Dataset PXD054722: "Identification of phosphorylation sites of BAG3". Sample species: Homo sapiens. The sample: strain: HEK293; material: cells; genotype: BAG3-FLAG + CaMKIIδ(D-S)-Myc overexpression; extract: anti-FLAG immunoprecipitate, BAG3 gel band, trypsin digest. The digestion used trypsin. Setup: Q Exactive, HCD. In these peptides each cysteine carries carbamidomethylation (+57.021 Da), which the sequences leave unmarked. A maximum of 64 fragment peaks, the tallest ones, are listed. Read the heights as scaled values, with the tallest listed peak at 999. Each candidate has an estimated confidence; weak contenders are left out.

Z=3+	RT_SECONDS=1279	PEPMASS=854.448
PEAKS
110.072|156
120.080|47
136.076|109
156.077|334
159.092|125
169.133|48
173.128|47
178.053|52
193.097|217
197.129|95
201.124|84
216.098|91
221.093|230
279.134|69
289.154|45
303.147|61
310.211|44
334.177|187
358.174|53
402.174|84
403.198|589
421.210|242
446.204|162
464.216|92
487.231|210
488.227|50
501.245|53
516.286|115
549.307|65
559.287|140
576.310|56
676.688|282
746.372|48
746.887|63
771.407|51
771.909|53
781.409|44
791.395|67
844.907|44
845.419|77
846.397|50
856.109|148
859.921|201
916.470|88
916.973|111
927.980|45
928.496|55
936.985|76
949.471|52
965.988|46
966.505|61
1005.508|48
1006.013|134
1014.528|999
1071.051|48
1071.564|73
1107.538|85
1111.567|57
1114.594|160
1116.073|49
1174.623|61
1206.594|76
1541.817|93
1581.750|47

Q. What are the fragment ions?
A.
y18²⁺ 1014.528
b4-H2O 403.198
y1 156.077
b4 421.210
b2 221.093
a2 193.097
y4 487.231
y15²⁺ 859.921
b3 334.177
y20²⁺ 1114.594
Imm-H 110.072
y18-NH3²⁺ 1006.013
b5-H2O 516.286
y16²⁺ M+1 916.973
Imm-Y 136.076
internal PV 197.129
y16²⁺ 916.470
internal IS 201.124
y14²⁺ 791.395
y2 303.147
y10 1111.567
internal PV-CO 169.133
Imm-F 120.080
internal IS-CO 173.128
internal IPV 310.211

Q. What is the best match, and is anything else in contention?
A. GYISIPVIHEQNVTRPAAQPSFH - 0.99

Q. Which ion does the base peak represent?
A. m/z 1014.528 is identified as y18²⁺, representing the last 18 residues (PVIHEQNVTRPAAQPSFH), charge 2+.

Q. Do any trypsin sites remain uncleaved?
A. Zero missed sites.